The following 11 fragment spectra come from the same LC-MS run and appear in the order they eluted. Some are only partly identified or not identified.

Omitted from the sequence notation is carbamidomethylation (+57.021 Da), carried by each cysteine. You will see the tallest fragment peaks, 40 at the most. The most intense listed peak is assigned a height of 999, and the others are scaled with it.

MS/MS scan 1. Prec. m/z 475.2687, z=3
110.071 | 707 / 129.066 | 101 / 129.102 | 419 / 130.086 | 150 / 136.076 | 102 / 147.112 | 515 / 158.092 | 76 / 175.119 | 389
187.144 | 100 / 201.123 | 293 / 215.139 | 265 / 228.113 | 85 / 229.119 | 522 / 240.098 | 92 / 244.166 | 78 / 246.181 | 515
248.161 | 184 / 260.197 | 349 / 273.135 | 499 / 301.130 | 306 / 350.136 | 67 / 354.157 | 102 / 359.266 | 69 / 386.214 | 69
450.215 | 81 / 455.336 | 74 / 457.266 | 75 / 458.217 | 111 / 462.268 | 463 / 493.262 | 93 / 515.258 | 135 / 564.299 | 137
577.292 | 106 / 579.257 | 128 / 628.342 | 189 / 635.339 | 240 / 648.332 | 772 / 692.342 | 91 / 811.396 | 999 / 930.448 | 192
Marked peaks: nothing assigned
Top hit: unassigned

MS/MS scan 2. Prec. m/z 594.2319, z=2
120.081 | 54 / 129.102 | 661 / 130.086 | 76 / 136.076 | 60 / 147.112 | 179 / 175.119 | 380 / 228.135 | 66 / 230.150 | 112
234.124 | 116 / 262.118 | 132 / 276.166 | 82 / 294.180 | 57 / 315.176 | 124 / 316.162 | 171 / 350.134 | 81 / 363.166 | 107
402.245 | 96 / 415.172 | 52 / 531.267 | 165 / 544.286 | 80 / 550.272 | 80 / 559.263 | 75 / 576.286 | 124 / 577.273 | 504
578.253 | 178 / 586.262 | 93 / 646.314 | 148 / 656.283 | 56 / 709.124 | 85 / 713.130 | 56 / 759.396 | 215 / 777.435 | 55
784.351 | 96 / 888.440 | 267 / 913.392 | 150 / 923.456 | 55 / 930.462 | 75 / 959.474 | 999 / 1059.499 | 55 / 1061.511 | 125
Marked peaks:
120.081	Imm-F
175.119	y1
656.283	y5
784.351	y6
913.392	y7
Top hit: NCEQSSFCR
Probability correct: 75%
Could also be: none close

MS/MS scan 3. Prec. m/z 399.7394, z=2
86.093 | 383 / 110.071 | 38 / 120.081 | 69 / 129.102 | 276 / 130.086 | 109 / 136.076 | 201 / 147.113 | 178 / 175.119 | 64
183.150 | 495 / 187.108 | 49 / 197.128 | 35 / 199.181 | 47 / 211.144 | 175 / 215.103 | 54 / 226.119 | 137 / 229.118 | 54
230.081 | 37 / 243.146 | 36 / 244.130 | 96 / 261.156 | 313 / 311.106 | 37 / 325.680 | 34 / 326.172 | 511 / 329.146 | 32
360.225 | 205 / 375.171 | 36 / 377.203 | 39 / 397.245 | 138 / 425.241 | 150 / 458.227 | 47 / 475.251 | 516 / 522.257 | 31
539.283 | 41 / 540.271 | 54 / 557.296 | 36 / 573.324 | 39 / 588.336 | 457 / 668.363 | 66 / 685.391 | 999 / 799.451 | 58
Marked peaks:
129.102	y1-H2O
130.086	y1-NH3
147.113	y1
183.150	a2
187.108	internal DV-CO
211.144	b2
215.103	internal DV
229.118	internal ID
243.146	y2-H2O
244.130	y2-NH3
261.156	y2
326.172	internal PID
329.146	internal DVN
360.225	y3
425.241	internal PIDV
458.227	y4-NH3
475.251	y4
539.283	internal PIDVN
588.336	y5
668.363	y6-NH3
685.391	y6
Top hit: IPIDVNK
Probability correct: 98%
Could also be: none close
Stretches of unproven order: none

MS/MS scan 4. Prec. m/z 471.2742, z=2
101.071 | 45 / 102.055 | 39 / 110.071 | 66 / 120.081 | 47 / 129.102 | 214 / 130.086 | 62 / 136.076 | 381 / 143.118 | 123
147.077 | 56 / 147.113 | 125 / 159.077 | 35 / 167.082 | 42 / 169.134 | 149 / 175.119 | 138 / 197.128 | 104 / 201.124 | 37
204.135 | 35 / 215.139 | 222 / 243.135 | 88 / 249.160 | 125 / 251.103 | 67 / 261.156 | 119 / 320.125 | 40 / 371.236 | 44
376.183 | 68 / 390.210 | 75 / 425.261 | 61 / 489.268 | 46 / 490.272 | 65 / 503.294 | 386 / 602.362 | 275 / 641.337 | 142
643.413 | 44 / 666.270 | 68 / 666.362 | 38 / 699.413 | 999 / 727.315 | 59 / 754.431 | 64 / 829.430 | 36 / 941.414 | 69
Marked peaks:
102.055	Imm-E
169.134	internal PV-CO
175.119	y1
197.128	internal PV
215.139	a2
243.135	b2
390.210	y3
503.294	y4
602.362	y5
699.413	y6
Top hit: IEPVLNTR
Probability correct: 85%
Could also be: none close
Stretches of unproven order: I1-E2, N6-T7

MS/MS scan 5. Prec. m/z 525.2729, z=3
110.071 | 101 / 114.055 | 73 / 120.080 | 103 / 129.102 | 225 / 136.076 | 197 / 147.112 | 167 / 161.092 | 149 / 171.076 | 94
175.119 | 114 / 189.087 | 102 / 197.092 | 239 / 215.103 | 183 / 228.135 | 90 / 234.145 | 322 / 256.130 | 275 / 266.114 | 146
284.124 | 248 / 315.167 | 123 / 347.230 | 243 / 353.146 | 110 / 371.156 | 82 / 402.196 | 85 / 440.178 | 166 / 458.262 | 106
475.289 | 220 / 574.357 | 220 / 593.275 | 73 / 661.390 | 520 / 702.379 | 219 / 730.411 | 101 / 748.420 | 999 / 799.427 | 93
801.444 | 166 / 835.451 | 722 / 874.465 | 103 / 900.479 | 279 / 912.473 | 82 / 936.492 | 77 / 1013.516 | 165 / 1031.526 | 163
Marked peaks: nothing assigned
Top hit: unknown

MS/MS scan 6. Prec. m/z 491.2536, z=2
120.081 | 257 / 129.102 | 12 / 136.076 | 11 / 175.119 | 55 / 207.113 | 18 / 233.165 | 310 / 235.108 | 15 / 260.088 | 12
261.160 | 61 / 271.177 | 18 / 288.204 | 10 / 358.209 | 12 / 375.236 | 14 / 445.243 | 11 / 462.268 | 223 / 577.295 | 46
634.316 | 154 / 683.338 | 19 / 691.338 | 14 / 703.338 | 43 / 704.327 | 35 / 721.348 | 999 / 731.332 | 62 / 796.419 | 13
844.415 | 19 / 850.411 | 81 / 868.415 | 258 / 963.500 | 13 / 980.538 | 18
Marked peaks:
120.081	Imm-F
129.102	y1-H2O
207.113	internal FS-CO
233.165	a2
235.108	internal FS
261.160	b2
634.316	y5
703.338	y6-H2O
704.327	y6-NH3
721.348	y6
850.411	y7-H2O
868.415	y7
Top hit: LFSDSERK
Probability correct: 75%
Could also be: none close

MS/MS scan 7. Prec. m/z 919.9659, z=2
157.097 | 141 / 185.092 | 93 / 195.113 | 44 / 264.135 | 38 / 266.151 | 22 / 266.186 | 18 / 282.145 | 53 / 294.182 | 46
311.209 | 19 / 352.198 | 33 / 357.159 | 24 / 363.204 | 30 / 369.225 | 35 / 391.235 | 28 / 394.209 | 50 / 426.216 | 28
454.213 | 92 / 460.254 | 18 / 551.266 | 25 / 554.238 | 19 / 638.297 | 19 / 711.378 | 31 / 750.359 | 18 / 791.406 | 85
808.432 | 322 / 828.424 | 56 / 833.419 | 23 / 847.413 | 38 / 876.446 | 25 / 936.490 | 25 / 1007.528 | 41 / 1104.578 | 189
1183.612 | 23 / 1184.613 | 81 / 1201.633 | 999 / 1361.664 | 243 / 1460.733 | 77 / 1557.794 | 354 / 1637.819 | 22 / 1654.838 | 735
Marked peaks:
157.097	a2
185.092	b2
195.113	internal PP
264.135	b3-H2O
282.145	b3
294.182	internal PPV
391.235	internal PPPV
460.254	b5-H2O
750.359	y6-H2O
828.424	b8-H2O
876.446	y15(2+)
1361.664	y11
1460.733	y12
1557.794	y13
1637.819	y14-NH3
1654.838	y14
Top hit: SPPPVRDPPQEDITYK
Probability correct: 65%
Could also be: none close

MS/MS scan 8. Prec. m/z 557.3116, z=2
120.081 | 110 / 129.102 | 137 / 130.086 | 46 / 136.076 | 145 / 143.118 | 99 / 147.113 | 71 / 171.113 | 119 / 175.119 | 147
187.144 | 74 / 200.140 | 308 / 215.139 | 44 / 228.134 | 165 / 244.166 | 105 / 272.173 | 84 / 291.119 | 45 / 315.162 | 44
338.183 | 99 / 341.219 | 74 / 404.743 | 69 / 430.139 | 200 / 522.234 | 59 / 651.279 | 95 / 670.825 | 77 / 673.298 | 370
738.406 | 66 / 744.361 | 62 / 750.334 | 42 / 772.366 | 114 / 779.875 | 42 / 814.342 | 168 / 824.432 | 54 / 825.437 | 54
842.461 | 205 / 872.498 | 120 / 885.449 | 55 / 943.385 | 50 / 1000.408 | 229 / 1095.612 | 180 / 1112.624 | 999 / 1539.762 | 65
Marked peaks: nothing assigned
Top hit: not identified
Some peaks fit a peptide that may have been co-isolated: LGEYEDMTR [z=2] - b2 171.113, y1 175.119, y4 522.234, y5 651.279, y6 814.342, y7 943.385, y8 1000.408

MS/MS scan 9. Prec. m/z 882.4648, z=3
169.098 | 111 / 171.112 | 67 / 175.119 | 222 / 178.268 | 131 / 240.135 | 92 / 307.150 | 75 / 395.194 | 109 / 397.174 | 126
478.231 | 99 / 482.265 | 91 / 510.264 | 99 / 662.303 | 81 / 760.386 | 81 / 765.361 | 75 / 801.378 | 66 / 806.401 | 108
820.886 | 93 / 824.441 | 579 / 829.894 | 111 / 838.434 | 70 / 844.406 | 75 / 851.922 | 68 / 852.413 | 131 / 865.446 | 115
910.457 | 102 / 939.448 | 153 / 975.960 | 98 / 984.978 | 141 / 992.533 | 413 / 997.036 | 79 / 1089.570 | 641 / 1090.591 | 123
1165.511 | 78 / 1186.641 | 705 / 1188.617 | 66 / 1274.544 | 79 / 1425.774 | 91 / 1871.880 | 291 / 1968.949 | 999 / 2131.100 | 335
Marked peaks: nothing assigned
Top hit: unknown

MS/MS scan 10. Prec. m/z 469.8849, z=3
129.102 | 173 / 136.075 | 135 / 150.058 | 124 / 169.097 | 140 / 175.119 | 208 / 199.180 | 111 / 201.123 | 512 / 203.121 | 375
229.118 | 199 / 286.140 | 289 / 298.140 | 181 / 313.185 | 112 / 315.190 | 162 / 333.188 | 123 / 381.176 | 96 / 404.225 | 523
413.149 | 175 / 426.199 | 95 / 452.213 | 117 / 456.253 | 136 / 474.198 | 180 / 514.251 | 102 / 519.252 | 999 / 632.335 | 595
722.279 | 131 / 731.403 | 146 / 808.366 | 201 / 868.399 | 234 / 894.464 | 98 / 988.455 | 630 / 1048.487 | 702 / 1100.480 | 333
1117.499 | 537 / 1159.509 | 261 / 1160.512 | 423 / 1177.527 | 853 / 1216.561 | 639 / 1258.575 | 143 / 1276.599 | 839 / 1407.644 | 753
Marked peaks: nothing assigned
Top hit: unidentified
Some peaks fit a peptide that may have been co-isolated: DLGVEYVIDATGR [z=3] - y1 175.119, b2 229.118, b3 286.140, y3 333.188, y4 404.225, b5 514.251, y5 519.252, y6 632.335, y7 731.403, y8 894.464

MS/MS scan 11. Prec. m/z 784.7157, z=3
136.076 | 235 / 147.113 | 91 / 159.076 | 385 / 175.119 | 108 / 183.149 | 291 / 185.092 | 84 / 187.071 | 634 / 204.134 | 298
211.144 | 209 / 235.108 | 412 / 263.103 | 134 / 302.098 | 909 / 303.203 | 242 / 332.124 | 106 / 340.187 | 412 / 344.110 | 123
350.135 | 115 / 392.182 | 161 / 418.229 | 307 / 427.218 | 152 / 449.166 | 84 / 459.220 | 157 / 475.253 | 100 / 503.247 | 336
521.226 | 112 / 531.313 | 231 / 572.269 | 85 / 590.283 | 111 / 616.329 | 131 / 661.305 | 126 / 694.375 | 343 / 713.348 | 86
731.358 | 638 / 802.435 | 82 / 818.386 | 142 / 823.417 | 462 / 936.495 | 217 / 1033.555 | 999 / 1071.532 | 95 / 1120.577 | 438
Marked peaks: nothing assigned
Top hit: unidentified
Some peaks fit a peptide that may have been co-isolated: DADFSPIEYLDVGK [z=2] - y1 147.113, b2 187.071, y2 204.134, b3 302.098, y3 303.203, y4 418.229, b4 449.166, y5 531.313, y6 694.375, y7 823.417, y9 1033.555

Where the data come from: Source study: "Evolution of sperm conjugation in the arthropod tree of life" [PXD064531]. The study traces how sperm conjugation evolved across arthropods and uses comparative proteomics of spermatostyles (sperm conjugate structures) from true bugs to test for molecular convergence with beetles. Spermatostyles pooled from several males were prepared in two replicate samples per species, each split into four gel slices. Sample conditions: organism: Cuerna striata; material: spermatostyles (pooled from several males); extract: SDS-PAGE gel slice, in-gel tryptic digest; fraction: gel slice 2. Cleavage enzyme: trypsin. MS/MS acquired on Orbitrap Fusion Lumos.